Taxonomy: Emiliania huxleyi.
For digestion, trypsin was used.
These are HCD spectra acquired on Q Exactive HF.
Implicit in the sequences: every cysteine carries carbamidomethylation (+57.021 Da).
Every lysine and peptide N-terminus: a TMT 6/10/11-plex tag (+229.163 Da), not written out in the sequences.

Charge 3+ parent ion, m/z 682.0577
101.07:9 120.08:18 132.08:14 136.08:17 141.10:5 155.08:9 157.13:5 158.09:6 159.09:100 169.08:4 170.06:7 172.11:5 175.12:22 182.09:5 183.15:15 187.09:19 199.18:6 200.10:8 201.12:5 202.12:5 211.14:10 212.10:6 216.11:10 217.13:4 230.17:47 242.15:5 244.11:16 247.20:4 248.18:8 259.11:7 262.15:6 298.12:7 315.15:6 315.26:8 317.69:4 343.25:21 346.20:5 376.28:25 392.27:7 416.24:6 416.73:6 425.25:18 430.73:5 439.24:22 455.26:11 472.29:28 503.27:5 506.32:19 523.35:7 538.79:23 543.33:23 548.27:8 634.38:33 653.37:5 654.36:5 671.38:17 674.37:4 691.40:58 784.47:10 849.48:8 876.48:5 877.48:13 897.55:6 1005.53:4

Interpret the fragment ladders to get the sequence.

The precursor ion at m/z 682.0577 carries charge 3+, so its neutral mass is 2043.151 Da.

Reading from the C-terminal end, the y series starts at water plus a proton (19.018):
y1 175.12: +156.10 = R
y2 262.15: +87.03 = S
y4 472.29: +210.14 = a mass that would fit L/I + P
y5 543.33: +71.04 = A
y6 671.38: +128.05 = Q
y7 784.47: +113.09 = L/I
y8 897.55: +113.08 = L/I
Final y -> MH+: 1146.61 = a gap, not read here

With a proton (1.007) as the starting point, the b ladder from the N-terminus reads:
b1 343.25: +342.24 = L/I with the terminal +229.16
b2 506.32: +163.07 = Y
b3 634.38: +128.06 = Q
b4 691.40: +57.02 = G
b5 877.48: +186.08 = W
b6 1005.53: +128.05 = Q

Across the two ladders, b 1005.53 to the complement of y 897.55: 142.09 = maybe A + A

Result: LYQGWQ{142.09}LLQA{210.14}SR, incomplete where a mass is shown. L is written for L/I.

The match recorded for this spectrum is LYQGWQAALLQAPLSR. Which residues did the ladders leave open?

142.09: AA, 142.074 by calculation
210.14: PL, 210.137 by calculation
The peptide's calculated mass is 2043.147 Da.

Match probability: 99%
Fragment annotation:
immonium Q 101.07
immonium Y 136.08
y1-NH3 158.09
immonium W 159.09
internal QA-CO 172.11
y1 175.12
internal PL-CO 183.15
internal QA 200.10
internal LS 201.12
internal PL 211.14
internal GW-CO 216.11
tag ion 230.17
internal LQ 242.15
internal GW 244.11
y2 262.15
internal WQ 315.15
a1 315.26
b1 343.25
y4-NH3 455.26
y4 472.29
b2 506.32
y5 543.33
b3 634.38
y6-H2O 653.37
y6-NH3 654.36
y6 671.38
b4-NH3 674.37
b4 691.40
y7 784.47
a5 849.48
b5 877.48
y8 897.55
b6 1005.53